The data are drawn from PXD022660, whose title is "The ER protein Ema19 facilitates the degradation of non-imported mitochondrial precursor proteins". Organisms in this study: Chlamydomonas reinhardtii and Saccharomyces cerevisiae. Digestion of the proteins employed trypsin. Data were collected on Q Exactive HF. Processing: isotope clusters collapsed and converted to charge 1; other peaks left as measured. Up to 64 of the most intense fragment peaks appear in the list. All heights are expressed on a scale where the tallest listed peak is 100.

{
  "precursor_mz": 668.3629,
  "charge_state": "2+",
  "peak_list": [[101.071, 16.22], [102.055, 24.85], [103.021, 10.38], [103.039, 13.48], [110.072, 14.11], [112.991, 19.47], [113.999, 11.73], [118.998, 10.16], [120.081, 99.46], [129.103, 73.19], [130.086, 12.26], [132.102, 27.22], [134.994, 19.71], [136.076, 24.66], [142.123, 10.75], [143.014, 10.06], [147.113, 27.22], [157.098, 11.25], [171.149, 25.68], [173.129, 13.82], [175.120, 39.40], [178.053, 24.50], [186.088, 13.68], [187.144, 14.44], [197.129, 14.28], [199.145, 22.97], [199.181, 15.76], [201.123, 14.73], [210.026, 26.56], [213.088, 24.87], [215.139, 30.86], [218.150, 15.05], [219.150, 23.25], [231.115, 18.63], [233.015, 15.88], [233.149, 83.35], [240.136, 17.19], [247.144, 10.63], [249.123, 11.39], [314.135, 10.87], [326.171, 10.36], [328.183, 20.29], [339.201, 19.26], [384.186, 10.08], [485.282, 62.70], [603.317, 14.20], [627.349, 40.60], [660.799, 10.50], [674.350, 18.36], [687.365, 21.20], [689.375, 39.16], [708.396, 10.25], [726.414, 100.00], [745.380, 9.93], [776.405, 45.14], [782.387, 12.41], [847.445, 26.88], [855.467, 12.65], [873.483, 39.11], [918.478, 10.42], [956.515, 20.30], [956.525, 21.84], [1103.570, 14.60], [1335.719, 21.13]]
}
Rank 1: TGTKPAAVFTETL [0.80]; alternatively another sequence or form [0.20]
Peak labels: 726.414 -> b8, 120.081 -> imm(F), 233.149 -> y2, 627.349 -> b7, 873.483 -> b9, 215.139 -> y2-H2O, 132.102 -> y1, 102.055 -> imm(E), 1335.719 -> p, 956.515 -> b10-H2O, 339.201 -> internal PAAV, 240.136 -> internal PAA, 1103.570 -> b11, 855.467 -> b9-H2O